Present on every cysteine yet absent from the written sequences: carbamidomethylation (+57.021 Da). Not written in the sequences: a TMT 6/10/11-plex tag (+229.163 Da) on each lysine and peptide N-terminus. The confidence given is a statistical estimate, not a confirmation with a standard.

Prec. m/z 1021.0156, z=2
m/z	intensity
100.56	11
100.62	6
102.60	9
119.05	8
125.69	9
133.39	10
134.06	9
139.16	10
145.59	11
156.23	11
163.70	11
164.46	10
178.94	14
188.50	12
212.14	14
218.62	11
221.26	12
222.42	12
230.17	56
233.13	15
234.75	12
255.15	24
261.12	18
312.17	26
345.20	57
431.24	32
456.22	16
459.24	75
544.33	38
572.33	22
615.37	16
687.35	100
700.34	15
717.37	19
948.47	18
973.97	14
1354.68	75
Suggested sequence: DNIDPYIYTPFGSGPR [90%]
Modified residues: only the fixed ones
Mass error: +0.5 ppm
Matched intensity: 70%
Bonds covered: 5 of 15
Order not shown by the fragments: P5-T9, P10-R16
Ion assignments:
230.17,tag ion
233.13,PY-CO internal
255.15,y2-NH3
261.12,PY internal
312.17,y3-NH3
345.20,b1
431.24,a2
456.22,y5-NH3
459.24,b2
544.33,a3
572.33,b3
687.35,b4
700.34,y7-NH3
717.37,y7
1354.68,y12

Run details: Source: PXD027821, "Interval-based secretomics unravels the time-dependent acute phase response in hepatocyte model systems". The sample originates from Homo sapiens. Conditions of this sample: material: secretome (cell culture supernatant). For digestion, trypsin was used. The instrument in this experiment was Q Exactive.